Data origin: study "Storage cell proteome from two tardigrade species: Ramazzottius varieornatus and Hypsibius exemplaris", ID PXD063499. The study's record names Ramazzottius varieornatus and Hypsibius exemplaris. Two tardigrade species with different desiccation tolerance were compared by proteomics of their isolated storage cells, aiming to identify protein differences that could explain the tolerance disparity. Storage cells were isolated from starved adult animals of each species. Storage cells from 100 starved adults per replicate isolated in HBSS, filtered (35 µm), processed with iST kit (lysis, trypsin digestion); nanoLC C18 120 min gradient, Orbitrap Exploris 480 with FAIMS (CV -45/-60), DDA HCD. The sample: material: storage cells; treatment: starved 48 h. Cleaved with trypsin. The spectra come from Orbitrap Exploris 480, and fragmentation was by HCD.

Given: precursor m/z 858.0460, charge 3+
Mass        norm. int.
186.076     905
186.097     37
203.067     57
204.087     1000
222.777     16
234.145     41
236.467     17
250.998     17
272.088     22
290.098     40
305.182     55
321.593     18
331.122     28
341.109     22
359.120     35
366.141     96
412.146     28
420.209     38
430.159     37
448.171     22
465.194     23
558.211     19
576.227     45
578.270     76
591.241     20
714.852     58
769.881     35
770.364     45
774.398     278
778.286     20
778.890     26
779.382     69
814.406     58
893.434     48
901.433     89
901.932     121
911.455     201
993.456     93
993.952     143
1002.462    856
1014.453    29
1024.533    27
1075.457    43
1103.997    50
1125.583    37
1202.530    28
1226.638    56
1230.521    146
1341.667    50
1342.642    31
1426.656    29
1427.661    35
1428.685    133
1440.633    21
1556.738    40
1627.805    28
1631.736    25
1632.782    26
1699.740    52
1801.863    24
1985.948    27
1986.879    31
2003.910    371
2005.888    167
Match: SDSSAQSDTTIHPVSADASK, carrying O-linked sugar of composition HexNAc2Hex1 (+568.212 Da) at an undetermined site
Estimated confidence: 90%
Measured neutral mass: 2571.116 Da
Marked peaks: oxonium HexNAc-H2O = 186.076 | b2 = 203.067 | oxonium HexNAc = 204.087 | y2 = 234.145 | b3-H2O = 272.088 | b3 = 290.098 | y3 = 305.182 | internal QSD = 331.122 | b4-H2O = 359.120 | oxonium HexHexNAc = 366.141 | y4 = 420.209 | b5-H2O = 430.159 | b5 = 448.171 | b6-H2O = 558.211 | b6 = 576.227 | y6 = 578.270 | y14^2+ = 714.852 | y15-H2O^2+ = 769.881 | y15-NH3^2+ = 770.364 | y8 = 774.398 | b8 = 778.286 | y15^2+ = 778.890 | y16^2+ = 814.406 | y18^2+ = 901.433 | y18^2+ M+1 = 901.932 | y9 = 911.455 | Y0^2+ = 1002.462 | y10 = 1024.533 | b11-H2O = 1075.457 | Y1^2+ = 1103.997 | y11 = 1125.583 | a12 = 1202.530 | y12 = 1226.638 | b12 = 1230.521 | y13 = 1341.667 | b14 = 1426.656 | b14 M+1 = 1427.661 | y14 = 1428.685 | y15 = 1556.738 | y16 = 1627.805 | b17 = 1699.740 | y18 = 1801.863 | Y0 = 2003.910